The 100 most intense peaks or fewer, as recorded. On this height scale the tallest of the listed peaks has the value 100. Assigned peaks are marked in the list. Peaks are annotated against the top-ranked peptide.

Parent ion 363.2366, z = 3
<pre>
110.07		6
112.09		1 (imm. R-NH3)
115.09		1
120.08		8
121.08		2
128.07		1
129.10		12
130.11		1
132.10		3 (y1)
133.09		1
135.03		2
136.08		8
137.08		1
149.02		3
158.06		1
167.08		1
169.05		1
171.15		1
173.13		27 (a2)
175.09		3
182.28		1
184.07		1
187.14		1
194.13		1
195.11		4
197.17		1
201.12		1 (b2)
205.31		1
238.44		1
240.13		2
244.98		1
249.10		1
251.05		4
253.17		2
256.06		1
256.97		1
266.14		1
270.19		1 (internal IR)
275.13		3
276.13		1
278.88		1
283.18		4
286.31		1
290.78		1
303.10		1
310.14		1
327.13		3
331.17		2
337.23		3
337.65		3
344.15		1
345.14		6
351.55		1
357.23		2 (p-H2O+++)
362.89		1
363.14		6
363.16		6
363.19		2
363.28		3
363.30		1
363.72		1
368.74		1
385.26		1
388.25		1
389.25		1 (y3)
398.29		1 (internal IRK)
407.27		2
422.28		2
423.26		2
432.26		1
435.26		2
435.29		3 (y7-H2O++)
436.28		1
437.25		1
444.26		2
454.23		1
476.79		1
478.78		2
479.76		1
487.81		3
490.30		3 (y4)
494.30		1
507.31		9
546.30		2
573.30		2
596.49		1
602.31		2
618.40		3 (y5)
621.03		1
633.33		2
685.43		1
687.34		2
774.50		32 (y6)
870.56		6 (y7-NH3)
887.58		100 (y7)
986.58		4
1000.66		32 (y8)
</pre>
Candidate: SLIRKTRTI (confidence 0.99)
Mods: none; Chemical formula: C47H90N16O13; Calculated mass: 1086.6873 Da; Intensity explained: 54%; Backbone bonds with an ion: 7 of 8; From protein: Renin receptor (ATP6AP2, O75787); Organism: Homo sapiens

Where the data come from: Organism of origin: Homo sapiens. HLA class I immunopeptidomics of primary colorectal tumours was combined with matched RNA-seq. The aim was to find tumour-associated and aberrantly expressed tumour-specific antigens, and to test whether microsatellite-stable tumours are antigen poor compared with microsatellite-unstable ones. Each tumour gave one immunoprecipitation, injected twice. Keep in mind that nobody digested this sample with a protease before measuring it. Which instrument? Orbitrap Ascend.